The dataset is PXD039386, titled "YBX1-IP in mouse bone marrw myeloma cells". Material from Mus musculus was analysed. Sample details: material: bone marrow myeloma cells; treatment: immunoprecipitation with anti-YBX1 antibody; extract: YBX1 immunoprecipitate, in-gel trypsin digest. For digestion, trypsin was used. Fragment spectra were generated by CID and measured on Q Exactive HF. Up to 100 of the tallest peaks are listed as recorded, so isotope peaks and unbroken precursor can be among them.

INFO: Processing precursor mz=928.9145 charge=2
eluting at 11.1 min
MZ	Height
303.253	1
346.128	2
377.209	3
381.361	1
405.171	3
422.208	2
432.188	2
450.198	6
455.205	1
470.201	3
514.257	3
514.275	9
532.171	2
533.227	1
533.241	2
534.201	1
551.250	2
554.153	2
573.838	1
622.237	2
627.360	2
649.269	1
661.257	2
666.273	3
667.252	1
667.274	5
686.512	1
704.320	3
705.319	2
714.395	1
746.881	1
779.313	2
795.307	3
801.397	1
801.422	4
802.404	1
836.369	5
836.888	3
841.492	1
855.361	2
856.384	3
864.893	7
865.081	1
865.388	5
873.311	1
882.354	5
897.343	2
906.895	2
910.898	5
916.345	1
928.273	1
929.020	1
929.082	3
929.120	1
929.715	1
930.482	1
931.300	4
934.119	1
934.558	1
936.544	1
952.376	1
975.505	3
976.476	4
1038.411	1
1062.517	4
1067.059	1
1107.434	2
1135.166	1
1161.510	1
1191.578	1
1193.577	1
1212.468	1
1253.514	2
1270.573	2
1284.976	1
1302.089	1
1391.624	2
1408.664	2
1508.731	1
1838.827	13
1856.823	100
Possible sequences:
* (+57.02)-AGYTTDESSSSSLHTTR - 0.85
PTMs: carbamidomethylation on the N-terminus | Chemical formula: C74H117N23O33 | Backbone bonds with an ion: 12 of 16 | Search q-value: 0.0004 | Taxon: Mus musculus | Precursor neutral mass: 1855.814 Da | Residues the ladder does not order: Y3-T4, T15-R17
Assigned peaks: y3 = 377.209; y4 = 514.275; y5 = 627.360; y6 = 714.395; y7 = 801.422; y9 = 975.505; y10 = 1062.517; y11 = 1191.578; y13^2 = 704.320; y15^2 = 836.369; y16^2 = 864.893; b4 = 450.198; b5 = 551.250; b6 = 666.273; b7 = 795.307; b8 = 882.354; y16-17^2 = 856.384; b4-18 = 432.188; b5-18 = 533.241; b10-18 = 1038.411; b12-18 = 1212.468; prec = 1856.823; y16^2 13C = 865.388